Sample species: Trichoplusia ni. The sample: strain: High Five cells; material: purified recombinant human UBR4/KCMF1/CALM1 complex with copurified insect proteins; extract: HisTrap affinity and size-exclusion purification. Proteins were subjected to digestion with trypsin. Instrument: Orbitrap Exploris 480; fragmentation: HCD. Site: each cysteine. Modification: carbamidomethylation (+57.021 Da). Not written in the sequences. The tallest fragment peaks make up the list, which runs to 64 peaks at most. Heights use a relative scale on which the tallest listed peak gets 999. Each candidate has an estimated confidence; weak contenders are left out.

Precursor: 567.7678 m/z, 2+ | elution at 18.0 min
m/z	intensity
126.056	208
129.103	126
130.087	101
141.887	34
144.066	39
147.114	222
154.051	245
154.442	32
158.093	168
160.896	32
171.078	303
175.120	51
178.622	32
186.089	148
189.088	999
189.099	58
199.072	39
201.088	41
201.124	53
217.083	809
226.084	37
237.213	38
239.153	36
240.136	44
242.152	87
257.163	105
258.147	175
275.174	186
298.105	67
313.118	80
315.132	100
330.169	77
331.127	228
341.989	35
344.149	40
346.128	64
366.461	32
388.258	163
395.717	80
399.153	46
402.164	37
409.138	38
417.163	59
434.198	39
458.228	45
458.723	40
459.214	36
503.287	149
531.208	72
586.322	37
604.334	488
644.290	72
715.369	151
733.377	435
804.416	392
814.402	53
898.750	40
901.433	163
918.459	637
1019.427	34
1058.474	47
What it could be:
  SENAETDLQK (99%)
Chemical formula: C45H75N13O21
Precursor error: +0.9 ppm
Matched intensity: 78%
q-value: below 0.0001
Source protein: Vesicle-associated membrane protein/synaptobrevin-binding protein isoform X1 (LOC113494037, A0A7E5VI16)
Residues: 192-201
Peak labels:
mz,ion
129.103,y1-H2O
130.087,y1-NH3
147.114,y1
158.093,int NA-CO
186.089,int NA
189.088,a2
199.072,b2-H2O
201.088,int AE
217.083,b2
242.152,int LQ
257.163,y2-H2O
258.147,y2-NH3
275.174,y2
313.118,b3-H2O
315.132,int ENA
330.169,int TDL
331.127,b3
346.128,int ETD
388.258,y3
402.164,b4
417.163,int AETD
458.228,int TDLQ
459.214,int ETDL
503.287,y4
531.208,b5
586.322,y5-H2O
604.334,y5
715.369,y6-H2O
733.377,y6
804.416,y7
901.433,y8-NH3
918.459,y8